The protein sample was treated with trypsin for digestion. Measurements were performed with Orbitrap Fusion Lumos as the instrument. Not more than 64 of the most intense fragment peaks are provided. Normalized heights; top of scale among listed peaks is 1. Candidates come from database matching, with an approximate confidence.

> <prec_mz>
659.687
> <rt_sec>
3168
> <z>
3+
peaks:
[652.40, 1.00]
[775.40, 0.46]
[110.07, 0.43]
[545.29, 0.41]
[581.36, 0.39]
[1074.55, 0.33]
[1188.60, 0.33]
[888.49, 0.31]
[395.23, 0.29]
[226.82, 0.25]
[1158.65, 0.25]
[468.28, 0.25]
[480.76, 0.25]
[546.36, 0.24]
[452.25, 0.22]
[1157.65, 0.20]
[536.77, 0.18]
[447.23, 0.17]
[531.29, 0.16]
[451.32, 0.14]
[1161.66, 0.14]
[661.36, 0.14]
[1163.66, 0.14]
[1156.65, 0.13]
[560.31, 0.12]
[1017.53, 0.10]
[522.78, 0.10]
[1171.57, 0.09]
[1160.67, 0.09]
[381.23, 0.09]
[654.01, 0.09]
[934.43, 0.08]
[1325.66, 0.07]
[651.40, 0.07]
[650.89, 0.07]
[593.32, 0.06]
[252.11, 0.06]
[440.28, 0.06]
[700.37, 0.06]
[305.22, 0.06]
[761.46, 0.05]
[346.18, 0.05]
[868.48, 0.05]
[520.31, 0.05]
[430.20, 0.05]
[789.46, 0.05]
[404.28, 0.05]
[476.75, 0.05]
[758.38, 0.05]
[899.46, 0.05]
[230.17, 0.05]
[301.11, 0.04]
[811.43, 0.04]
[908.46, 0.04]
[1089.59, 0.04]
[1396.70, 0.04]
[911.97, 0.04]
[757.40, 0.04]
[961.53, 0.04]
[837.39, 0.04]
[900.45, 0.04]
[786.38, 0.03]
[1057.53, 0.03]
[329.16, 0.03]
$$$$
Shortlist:
  (+304.21)-YLAHNGEINTITGNR, 99%
PTMs: a TMTpro tag on the N-terminus; Chemical formula: C79[13C]7H138N24[15N]2O27; Intensity explained: 70%; Backbone bonds with an ion: 12 of 14; Measured neutral mass: 1976.039 Da
Matched peaks: 652.40 b3 | 775.40 y7 | 110.07 imm H | 545.29 b7++ | 581.36 b2 | 1074.55 y10 | 1188.60 y11 | 888.49 y8 | 395.23 b4++ | 468.28 b1 | 480.76 b6++ | 452.25 b5++ | 536.77 b7-NH3++ | 447.23 y4 | 661.36 y6 | 560.31 y5 | 1017.53 y9 | 1171.57 y11-NH3 | 654.01 parent-NH3+++ | 1325.66 y12 | 593.32 b8-NH3++ | 252.11 internal HN | 440.28 a1 | 700.37 b10-H2O++ | 305.22 whole tag | 761.46 a4 | 346.18 y3 | 430.20 y4-NH3 | 789.46 b4 | 758.38 y7-NH3 | 301.11 internal NGE | 1396.70 y13 | 757.40 y7-H2O | 1057.53 y10-NH3 | 329.16 y3-NH3